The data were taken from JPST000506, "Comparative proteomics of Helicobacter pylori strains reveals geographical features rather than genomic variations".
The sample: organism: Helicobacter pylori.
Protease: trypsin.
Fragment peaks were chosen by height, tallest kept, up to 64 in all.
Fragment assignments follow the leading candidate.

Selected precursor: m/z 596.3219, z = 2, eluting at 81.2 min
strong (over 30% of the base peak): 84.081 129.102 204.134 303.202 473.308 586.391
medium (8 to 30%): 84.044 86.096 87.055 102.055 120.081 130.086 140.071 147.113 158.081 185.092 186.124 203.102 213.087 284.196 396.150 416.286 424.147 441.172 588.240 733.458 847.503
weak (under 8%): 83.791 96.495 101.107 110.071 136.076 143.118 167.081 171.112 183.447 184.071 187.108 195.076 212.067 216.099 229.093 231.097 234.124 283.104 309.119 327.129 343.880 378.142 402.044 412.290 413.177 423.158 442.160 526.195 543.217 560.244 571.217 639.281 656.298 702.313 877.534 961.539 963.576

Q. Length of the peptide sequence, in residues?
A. Residue count: 11.

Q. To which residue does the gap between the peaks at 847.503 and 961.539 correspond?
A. Taking the difference yields 114.036, in agreement with asparagine (N), residue mass 114.043.

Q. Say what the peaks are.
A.
147.113: y1+ +K
204.134: y2+ +G
303.202: y3+ +V
416.286: y4+ +I
473.308: y5+ +G
586.391: y6+ +L
733.458: y7+ +F
847.503: y8+ +N
961.539: y9+ +N
231.097: b2+ +ET
129.102: y1-H2O+
130.086: y1-NH3+
186.124: y2-H2O+
187.108: y2-NH3+
213.087: b2-H2O+
327.129: b3-H2O+
441.172: b4-H2O+
442.160: b4-NH3+
588.240: b5-H2O+
702.313: b6-NH3+
102.055: a1+
203.102: a2+
143.118: int(LG-CO)
171.112: int(LG)
216.099: int(TN)
229.093: int(NN)
284.196: int(LGI)
84.044: immonium E-H2O
84.081: immonium K-NH3
86.096: immonium L/I
87.055: immonium N
101.107: immonium K
120.081: immonium F

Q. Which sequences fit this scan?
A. ETNNFLGIVGK (near certain, 99%)

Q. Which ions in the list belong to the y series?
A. y1, y2, y3, y4, y5, y6, y7, y8 and y9.

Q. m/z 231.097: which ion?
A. m/z 231.097 is assigned as b2+, that is, the first 2 residues (ET), charge 1+.

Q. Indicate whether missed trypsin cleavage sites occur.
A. Missed cleavages: none.

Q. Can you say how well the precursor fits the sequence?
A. Theoretical m/z 596.3220; mass error -0.2 ppm.